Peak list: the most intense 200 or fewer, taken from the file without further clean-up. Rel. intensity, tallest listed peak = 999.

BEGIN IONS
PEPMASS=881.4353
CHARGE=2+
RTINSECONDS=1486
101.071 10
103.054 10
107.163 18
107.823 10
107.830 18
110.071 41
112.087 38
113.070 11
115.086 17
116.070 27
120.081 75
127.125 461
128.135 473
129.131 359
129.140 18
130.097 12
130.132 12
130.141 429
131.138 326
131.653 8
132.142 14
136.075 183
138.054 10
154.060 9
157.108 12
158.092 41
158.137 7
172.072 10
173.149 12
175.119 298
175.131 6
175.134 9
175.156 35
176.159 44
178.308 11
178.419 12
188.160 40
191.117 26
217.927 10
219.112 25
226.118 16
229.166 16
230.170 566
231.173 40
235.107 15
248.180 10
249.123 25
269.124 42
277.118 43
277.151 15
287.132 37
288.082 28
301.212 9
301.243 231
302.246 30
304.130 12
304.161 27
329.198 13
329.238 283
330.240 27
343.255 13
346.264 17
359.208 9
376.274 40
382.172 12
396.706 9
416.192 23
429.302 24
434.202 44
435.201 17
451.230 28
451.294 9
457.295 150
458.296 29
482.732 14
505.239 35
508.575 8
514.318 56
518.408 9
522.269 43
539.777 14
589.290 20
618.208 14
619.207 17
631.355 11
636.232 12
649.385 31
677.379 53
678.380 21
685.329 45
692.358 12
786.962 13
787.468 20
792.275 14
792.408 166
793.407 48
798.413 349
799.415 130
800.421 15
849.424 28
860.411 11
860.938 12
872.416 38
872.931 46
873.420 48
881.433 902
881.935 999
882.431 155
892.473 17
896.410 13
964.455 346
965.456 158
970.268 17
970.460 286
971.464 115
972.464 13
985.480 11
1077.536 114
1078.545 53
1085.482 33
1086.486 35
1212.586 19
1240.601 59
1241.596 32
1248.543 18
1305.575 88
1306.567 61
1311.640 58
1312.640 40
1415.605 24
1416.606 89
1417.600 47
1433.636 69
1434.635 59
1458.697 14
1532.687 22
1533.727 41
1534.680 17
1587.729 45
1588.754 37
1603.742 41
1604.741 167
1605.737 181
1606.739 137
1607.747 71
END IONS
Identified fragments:
| m/z | ion |
|---|---|
| 175.119 | y1 +R |
| 304.161 | y2 +E |
| 451.230 | y3 +F |
| 522.269 | y4 +A |
| 685.329 | y5 +Y |
| 798.413 | y6 +I |
| 970.460 | y8 +GD |
| 1085.482 | y9 +D |
| 1248.543 | y10 +Y |
| 1305.575 | y11 +G |
| 1433.636 | y12 +Q |
| 329.238 | b1 +[TMT6plex]-V |
| 457.295 | b2 +Q |
| 514.318 | b3 +G |
| 677.379 | b4 +Y |
| 792.408 | b5 +D |
| 849.424 | b6 +G |
| 964.455 | b7 +D |
| 1077.536 | b8 +I |
| 1240.601 | b9 +Y |
| 1311.640 | b10 +A |
| 1458.697 | b11 +F |
| 157.108 | y1-H2O |
| 158.092 | y1-NH3 |
| 287.132 | y2-NH3 |
| 434.202 | y3-NH3 |
| 505.239 | y4-NH3 |
| 896.410 | y7-NH3 |
| 1415.605 | y12-H2O |
| 1416.606 | y12-NH3 |
| 301.243 | a1 |
| 429.302 | a2 |
| 649.385 | a4 |
| 881.433 | prec++ |
| 191.117 | int(AF-CO) |
| 219.112 | int(AF) |
| 235.107 | int(YA) |
| 249.123 | int(FE-CO) |
| 277.118 | int(FE) |
| 288.082 | int(DGD) |
| 382.172 | int(YAF) |
| 101.071 | Imm-Q |
| 112.087 | Imm-R-NH3 |
| 120.081 | Imm-F |
| 136.075 | Imm-Y |
| 230.170 | whole tag |
| 127.125 | reporter ion |
| 128.135 | reporter ion |
| 129.131 | reporter ion |
| 129.140 | reporter ion |
| 130.132 | reporter ion |
| 130.141 | reporter ion |
| 131.138 | reporter ion |
| 132.142 | reporter ion isotope |
| 231.173 | whole tag isotope |
| 302.246 | a1 isotope |
| 330.240 | b1 isotope |
| 435.201 | y3-NH3 isotope |
| 458.296 | b2 isotope |
| 678.380 | b4 isotope |
| 793.407 | b5 isotope |
| 799.415 | y6 isotope |
| 800.421 | y6 2nd isotope |
| 881.935 | prec++ isotope |
| 882.431 | prec++ 2nd isotope |
| 965.456 | b7 isotope |
| 971.464 | y8 isotope |
| 972.464 | y8 2nd isotope |
| 1078.545 | b8 isotope |
| 1086.486 | y9 isotope |
| 1241.596 | b9 isotope |
| 1306.567 | y11 isotope |
| 1312.640 | b10 isotope |
| 1417.600 | y12-NH3 isotope |
| 1434.635 | y12 isotope |
Top hit: [TMT6plex]-VQGYDGDIYAFER 99%
Mods: a TMT 6/10/11-plex tag on the N-terminus | Chemical formula: C77[13C]4H117N18[15N]O25 | Calculated mass: 1760.8573 Da | Share of listed intensity explained: 84% | Bond coverage: 12 of 12 | From protein: Cadherin-5 (CDH5, Q8AYD0) | Organism: Gallus gallus | Residues the ladder does not order: none

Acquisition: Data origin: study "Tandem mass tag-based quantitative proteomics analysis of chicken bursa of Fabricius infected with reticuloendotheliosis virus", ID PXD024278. Sampled organism(s): Gallus gallus. Recorded for this sample: strain: specific-pathogen-free chicken; material: bursa of Fabricius; fraction: 5. The digestion used trypsin. Precursors were fragmented using HCD; instrument: Q Exactive Plus.